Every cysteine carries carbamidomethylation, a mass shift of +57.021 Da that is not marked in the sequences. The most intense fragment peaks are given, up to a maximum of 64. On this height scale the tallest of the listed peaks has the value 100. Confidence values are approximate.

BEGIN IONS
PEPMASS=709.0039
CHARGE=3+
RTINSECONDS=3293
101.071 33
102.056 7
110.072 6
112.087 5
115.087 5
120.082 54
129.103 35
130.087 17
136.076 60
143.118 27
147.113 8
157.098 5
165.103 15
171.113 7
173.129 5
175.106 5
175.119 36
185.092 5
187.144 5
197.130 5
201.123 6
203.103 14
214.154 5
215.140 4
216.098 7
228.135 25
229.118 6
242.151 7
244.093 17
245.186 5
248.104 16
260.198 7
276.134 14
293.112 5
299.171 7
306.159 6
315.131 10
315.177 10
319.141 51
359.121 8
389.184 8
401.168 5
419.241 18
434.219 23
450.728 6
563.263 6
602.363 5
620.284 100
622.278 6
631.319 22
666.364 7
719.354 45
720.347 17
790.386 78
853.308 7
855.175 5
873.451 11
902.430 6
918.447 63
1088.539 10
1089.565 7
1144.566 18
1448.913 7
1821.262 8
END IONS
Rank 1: TTYENEDIAGIQAVGEQMR
Posterior probability: 99%
PTMs: none
Theoretical neutral mass: 2123.9793 Da
Error: +4.9 ppm
Share of listed intensity explained: 64%
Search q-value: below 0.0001
Neutral mass: 2123.990 Da
Ions assigned:
620.28	y5
790.39	y7
918.45	y8
136.08	imm(Y)
719.35	y6
175.12	y1
129.10	int. VG-28
101.07	imm(Q)
143.12	int. GI-28
228.14	int. AVG
434.22	y3
244.09	int. EN
203.10	b2
315.13	int. GEQ
1088.54	y10
359.12	int. NED
242.15	int. IQ
216.10	int. EN-28
299.17	int. GIQ
102.06	imm(E)
171.11	int. GI
229.12	int. DI
201.12	int. DI-28
450.73	y8-18^2
563.26	y4
306.16	y2
214.15	int. IQ-28
185.09	b2-18
157.10	int. VG
175.11	a2
293.11	int. YE
112.09	imm(R-17)

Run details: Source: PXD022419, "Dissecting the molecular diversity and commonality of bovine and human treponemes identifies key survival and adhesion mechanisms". The sample: material: cell pellet. Proteins were digested with trypsin. Measured on Q Exactive.